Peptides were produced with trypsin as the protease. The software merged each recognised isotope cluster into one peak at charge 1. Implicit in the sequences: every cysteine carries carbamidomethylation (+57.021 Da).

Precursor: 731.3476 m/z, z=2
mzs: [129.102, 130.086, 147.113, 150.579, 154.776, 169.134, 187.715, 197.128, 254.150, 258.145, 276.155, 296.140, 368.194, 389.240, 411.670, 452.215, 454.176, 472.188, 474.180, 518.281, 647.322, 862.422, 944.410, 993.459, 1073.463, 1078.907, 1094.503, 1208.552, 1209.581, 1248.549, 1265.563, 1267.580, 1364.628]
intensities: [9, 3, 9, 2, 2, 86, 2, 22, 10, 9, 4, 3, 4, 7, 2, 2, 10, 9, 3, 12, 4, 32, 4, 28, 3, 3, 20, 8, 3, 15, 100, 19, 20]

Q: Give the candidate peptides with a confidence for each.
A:
1. PVGNTMSQEELEK: 99%

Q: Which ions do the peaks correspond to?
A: 129.10 y1-H2O; 130.09 y1-NH3; 147.11 y1; 169.13 a2; 197.13 b2; 254.15 b3; 258.15 y2-H2O; 276.16 y2; 368.19 b4; 389.24 y3; 452.22 b5-NH3; 474.18 internal SQEE; 518.28 y4; 647.32 y5; 862.42 y7; 944.41 b9; 993.46 y8; 1073.46 b10; 1094.50 y9; 1208.55 y10; 1248.55 y11-NH3; 1265.56 y11; 1364.63 y12

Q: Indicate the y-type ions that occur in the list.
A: y1, y2, y3, y4, y5, y7, y8, y9, y10, y11 and y12.

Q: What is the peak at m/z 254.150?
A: The signal at m/z 254.150 corresponds to b3, namely the first 3 residues (PVG), charge 1+.